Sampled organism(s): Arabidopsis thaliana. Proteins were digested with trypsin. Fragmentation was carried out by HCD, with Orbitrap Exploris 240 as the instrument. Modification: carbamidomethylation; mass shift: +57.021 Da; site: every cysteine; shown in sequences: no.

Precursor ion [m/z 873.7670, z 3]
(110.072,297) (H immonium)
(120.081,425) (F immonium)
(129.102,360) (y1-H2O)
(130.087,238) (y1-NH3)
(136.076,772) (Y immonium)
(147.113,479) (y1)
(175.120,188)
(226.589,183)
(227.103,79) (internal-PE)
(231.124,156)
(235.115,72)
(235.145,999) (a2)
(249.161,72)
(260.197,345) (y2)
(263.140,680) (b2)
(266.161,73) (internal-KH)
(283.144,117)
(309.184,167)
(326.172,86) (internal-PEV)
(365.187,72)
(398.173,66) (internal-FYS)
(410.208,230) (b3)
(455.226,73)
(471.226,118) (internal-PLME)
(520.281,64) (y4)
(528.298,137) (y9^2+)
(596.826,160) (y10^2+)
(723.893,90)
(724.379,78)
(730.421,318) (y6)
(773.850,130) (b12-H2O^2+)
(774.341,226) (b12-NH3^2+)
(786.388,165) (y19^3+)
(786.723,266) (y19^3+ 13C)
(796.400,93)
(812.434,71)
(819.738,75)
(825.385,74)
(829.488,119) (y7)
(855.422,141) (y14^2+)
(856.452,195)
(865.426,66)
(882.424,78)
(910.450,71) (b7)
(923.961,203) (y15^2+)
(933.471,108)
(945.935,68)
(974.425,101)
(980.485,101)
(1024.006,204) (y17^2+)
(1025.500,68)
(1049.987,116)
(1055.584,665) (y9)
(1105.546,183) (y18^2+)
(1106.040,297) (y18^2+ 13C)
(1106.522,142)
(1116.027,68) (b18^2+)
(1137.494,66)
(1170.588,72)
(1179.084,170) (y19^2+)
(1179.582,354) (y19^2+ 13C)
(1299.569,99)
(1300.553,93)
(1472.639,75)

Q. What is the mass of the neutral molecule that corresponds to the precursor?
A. The calculation (m/z − 1.00728) × 3 returns 2618.279 Da.

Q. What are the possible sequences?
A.
1. YVFYSIHNCDKHPEVPLMEIK 0.99